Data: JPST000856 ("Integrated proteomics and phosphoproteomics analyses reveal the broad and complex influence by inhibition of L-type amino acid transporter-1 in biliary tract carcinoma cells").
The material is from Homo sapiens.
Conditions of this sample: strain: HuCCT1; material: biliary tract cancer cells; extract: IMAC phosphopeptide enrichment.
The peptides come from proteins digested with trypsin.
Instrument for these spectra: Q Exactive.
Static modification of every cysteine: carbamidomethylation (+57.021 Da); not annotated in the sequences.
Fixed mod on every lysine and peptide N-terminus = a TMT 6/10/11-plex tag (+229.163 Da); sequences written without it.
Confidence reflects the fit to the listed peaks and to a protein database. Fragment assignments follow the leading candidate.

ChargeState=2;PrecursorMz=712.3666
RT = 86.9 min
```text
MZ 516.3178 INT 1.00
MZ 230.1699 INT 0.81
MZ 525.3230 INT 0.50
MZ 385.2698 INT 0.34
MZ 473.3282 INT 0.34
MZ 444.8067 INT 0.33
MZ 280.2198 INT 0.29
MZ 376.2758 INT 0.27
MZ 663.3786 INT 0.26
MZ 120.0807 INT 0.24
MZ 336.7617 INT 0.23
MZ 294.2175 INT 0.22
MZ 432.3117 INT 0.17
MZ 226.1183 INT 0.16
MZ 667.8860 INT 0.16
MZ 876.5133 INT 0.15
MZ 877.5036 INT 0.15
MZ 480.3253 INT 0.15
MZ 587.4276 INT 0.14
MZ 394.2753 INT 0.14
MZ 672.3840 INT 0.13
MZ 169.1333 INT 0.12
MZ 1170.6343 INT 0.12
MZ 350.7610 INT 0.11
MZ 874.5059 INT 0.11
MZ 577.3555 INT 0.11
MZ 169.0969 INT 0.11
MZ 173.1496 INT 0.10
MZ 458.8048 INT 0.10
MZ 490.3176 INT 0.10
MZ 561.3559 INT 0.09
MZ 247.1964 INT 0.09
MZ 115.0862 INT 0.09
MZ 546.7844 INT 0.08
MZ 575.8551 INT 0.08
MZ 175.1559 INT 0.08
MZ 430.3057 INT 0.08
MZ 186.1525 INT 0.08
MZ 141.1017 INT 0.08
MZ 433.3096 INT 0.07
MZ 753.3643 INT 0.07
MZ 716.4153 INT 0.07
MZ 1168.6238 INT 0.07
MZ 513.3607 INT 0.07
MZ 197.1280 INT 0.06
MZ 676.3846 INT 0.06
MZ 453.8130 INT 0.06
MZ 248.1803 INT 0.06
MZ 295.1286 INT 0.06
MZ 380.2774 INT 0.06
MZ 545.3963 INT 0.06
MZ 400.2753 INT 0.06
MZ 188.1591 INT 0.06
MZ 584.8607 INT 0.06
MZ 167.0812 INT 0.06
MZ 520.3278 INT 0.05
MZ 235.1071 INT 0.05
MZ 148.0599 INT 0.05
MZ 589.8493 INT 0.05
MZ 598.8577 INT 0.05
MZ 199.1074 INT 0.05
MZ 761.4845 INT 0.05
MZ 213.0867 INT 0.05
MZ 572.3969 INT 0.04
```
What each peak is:
  376.2758 y1 +K
  490.3176 b2 +LF
  561.3559 b3 +A
  676.3846 b4 +D
  663.3786 p-H3PO4^2
  120.0807 imm(F)
  230.1699 cleaved tag
Ranked matches: {"LFADY(ph)EK": "90%"}
Mods: phosphorylation on Y5 | Formula: C58[13C]8H101N10[15N]2O20P | Backbone bonds with an ion: 4 of 6 | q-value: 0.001 | From protein: Sperm flagellar protein 2 (SPEF2, Q9C093) | Species: Homo sapiens | Measured neutral mass: 1422.719 Da